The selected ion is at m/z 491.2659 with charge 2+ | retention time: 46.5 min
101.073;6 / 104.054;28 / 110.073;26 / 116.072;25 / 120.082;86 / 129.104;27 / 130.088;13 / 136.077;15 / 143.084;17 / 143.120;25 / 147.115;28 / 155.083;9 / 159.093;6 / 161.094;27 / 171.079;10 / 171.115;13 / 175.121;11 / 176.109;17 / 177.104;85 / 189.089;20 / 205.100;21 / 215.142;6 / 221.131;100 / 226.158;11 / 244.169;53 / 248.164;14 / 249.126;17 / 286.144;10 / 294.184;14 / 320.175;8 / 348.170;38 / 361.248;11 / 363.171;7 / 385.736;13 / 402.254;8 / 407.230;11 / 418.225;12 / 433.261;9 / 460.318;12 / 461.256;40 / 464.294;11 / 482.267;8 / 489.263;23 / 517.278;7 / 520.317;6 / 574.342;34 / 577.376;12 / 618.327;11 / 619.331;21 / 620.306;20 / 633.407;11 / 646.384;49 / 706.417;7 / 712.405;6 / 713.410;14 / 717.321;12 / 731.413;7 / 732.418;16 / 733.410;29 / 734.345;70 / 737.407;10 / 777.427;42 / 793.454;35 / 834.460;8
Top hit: GFMGEVLTK
How sure: near certain
Not ruled out: none found
Molecular formula: C44H72N10O13S; Theoretical neutral mass: 980.5001 Da; Share of listed intensity explained: 31%; From protein: Fe-S cluster assembly protein SufD (sufD, A0AB35G177); Residues: 363-371; Organism: Leuconostoc gelidum; Neutral mass: 980.517 Da
Peak identities:
  147.115 y1
  248.164 y2
  361.248 y3
  460.318 y4
  646.384 y6
  777.427 y7
  205.100 b2
  129.104 y1-H2O
  130.088 y1-NH3
  177.104 a2
  286.144 internal GEV
  104.054 imm(M)
  120.082 imm(F)
Further peaks fit a co-eluting peptide: TFNMAGWR, 2+, precursor 491.74. Ions: y1 175.121, b2 249.126, b3 363.171, y3 418.225, y4 489.263, y5 620.306, y6 734.345

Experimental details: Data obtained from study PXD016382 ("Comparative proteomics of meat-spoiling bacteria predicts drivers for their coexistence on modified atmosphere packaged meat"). Experimental condition: material: bacterial cells; medium: meat simulation medium; time: exponential growth phase. Proteins were subjected to digestion with trypsin. Spectra from Q Exactive HF-X, fragmentation method HCD.